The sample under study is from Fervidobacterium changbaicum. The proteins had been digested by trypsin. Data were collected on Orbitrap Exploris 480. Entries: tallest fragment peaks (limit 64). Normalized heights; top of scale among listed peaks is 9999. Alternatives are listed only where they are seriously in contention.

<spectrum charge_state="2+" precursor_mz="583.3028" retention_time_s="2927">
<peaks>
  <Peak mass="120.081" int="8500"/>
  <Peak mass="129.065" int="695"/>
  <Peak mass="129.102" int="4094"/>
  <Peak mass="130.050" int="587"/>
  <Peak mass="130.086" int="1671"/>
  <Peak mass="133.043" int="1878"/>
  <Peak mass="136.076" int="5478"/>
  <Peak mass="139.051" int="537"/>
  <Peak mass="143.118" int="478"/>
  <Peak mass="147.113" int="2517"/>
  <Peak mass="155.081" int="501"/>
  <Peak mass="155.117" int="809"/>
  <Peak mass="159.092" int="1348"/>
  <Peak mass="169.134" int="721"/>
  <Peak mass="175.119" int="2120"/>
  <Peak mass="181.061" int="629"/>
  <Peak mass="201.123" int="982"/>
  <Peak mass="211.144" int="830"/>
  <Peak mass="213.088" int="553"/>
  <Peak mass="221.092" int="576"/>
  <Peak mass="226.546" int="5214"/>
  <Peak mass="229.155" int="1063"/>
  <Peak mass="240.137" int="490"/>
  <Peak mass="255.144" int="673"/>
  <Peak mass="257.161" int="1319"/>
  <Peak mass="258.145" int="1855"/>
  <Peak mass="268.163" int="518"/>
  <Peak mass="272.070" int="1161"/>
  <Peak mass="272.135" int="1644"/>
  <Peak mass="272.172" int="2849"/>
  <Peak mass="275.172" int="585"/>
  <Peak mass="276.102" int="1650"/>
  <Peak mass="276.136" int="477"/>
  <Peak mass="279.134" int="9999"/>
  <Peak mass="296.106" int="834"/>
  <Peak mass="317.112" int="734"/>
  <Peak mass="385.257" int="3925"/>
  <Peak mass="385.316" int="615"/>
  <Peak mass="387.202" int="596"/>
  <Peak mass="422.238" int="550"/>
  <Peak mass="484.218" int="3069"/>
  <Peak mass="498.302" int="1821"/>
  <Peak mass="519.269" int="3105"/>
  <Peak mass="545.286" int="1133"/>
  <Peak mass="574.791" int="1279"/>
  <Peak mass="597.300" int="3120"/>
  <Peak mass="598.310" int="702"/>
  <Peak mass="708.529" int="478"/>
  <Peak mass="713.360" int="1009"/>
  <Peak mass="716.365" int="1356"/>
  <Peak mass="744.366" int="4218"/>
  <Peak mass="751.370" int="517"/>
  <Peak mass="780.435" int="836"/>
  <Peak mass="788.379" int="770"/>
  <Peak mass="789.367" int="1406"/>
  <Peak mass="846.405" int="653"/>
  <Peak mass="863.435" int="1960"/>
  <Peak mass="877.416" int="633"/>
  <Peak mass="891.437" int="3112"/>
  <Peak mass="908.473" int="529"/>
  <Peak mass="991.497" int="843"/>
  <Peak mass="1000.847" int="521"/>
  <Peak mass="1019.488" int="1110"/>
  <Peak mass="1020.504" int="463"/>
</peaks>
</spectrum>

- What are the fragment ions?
  120.081 [imm(F)] | 129.102 [y(1)-H2O] | 130.086 [y(1)-NH3] | 147.113 [y(1)] | 257.161 [y(2)-H2O] | 258.145 [y(2)-NH3] | 272.135 [b(2)] | 275.172 [y(2)] | 422.238 [y(3)] | 484.218 [b(4)] | 574.791 [precursor-NH3++] | 597.300 [b(5)] | 744.366 [b(6)] | 891.437 [b(7)] | 991.497 [y(8)-H2O] | 1019.488 [b(8)]

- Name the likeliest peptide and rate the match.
  RDPDIFFQK, probability 99%